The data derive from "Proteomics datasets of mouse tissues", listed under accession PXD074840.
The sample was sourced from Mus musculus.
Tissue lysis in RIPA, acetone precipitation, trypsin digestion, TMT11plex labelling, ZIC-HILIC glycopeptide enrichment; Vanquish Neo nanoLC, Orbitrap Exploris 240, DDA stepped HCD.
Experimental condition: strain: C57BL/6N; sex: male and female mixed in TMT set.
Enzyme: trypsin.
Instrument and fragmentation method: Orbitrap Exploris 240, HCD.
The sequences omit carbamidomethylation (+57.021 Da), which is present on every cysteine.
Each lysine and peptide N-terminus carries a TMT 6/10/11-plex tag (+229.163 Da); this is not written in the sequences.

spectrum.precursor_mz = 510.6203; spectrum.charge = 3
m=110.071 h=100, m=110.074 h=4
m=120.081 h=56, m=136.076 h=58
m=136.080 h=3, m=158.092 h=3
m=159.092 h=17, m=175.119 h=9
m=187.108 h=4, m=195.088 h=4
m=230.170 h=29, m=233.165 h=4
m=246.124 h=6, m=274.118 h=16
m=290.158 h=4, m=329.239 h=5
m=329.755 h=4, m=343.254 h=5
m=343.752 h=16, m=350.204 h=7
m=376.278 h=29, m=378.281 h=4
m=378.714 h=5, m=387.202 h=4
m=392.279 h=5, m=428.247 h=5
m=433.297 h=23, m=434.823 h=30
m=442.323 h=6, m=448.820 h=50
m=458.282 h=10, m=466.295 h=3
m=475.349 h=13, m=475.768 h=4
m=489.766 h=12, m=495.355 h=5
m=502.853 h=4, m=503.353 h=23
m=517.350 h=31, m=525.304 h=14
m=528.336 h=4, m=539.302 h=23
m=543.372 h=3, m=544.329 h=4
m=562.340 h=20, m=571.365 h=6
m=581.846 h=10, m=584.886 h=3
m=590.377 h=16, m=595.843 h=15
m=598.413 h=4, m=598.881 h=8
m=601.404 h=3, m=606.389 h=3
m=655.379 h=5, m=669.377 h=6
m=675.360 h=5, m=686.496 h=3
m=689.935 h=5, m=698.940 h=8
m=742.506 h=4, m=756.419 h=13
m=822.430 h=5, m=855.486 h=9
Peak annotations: 175.119 y_1 +R, 675.360 y_5, 822.430 y_6 +F, 343.254 b_1 +I, 458.282 b_2 +D, 571.365 b_3 +L, 855.486 b_5 +HF, 428.247 b_5++, 158.092 y_1-NH3, 543.372 a_3, 110.071 imm H, 120.081 imm F, 230.170 whole tag
Peptide: IDLHFLQQMR
Assignment confidence: 0.99
Chemical formula: C66[13C]4H113N18[15N]O17S; Monoisotopic mass: 1528.8387 Da; Mass error: +0.2 ppm; Share of listed intensity explained: 30%; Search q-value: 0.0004; Order not shown by the fragments: L6-M9